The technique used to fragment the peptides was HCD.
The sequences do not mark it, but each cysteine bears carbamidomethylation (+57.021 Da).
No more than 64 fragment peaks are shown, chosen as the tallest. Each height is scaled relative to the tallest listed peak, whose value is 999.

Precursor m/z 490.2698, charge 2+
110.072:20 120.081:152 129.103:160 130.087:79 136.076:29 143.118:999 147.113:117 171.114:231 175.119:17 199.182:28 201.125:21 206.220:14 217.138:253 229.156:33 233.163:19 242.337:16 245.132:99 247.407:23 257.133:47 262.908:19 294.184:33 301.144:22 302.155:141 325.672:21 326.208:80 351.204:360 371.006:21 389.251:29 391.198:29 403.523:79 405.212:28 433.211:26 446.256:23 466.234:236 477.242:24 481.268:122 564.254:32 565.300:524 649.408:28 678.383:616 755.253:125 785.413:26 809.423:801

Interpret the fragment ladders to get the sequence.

From precursor m/z 490.2698 and charge 2+, the neutral mass comes to 978.525 Da.

Stepping through the y ions from the C-terminus, beginning from water plus a proton (19.018):
y1 147.113: +128.095 = K
y2 294.184: +147.071 = F
y3 351.204: +57.020 = G
y4 466.234: +115.030 = D
y5 565.300: +99.066 = V
y6 678.383: +113.083 = L/I
y7 809.423: +131.040 = M
Spacing between the final y ion and MH+: 170.11 = a gap that could be A + V, or G + L/I

b ions read from the N-terminal end; the starting point is a proton (1.007):
b2 171.114: +170.107 = a gap that could be A + V, or G + L/I
b3 302.155: +131.041 = M

Combined: (170.107 Da)MLVDGFK. These steps give only the mass of each gap. L = Leu or Ile.

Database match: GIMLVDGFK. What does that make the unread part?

GI accounts for the 170.107 gap (calc. 170.106).
Its calculated mass is 978.521 Da, and the precursor gives 978.525.

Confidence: 0.99
Fragment annotation:
120.081 → immonium F
129.103 → y1-H2O+
130.087 → y1-NH3+
143.118 → a2+
147.113 → y1+
171.114 → b2+
217.138 → int IM-CO
245.132 → int IM
294.184 → y2+
302.155 → b3+
351.204 → y3+
405.212 → y7++
466.234 → y4+
481.268 → prec-H2O++
565.300 → y5+
678.383 → y6+
809.423 → y7+